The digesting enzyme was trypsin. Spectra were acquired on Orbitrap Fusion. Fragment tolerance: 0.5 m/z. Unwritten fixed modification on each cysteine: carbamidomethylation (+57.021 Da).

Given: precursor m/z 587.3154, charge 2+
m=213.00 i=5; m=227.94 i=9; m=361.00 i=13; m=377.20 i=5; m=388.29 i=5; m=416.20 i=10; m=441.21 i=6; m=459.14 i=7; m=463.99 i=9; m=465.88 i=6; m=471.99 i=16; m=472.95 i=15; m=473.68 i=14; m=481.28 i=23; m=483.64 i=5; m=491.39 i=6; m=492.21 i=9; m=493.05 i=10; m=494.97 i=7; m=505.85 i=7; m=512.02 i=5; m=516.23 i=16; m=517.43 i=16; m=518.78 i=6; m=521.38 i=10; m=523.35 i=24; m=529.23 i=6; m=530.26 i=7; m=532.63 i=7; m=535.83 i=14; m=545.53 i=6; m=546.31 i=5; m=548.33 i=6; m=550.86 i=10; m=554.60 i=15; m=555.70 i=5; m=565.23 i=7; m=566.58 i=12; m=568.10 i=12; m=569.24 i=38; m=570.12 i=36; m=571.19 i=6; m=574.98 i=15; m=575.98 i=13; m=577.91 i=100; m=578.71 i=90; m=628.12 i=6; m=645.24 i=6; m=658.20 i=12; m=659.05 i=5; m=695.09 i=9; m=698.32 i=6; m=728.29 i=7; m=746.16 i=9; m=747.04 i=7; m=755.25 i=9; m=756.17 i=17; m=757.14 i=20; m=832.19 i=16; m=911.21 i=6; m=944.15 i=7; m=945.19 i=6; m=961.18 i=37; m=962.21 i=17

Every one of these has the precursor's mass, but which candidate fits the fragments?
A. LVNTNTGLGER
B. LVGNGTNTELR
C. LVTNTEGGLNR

C, sequence LVTNTEGGLNR.

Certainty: fairly confident
Fragment matches: 213.00 = b2; 441.21 = y4-H2O; 459.14 = y4; 481.28 = y9^2+; 512.02 = b5-NH3; 516.23 = y5; 529.23 = b5; 577.91 = precursor-H2O^2+; 628.12 = y6-NH3; 645.24 = y6; 658.20 = b6; 659.05 = b6 isotope; 698.32 = b7-NH3; 728.29 = y7-H2O; 746.16 = y7; 755.25 = b8-NH3; 961.18 = y9; 962.21 = y9 isotope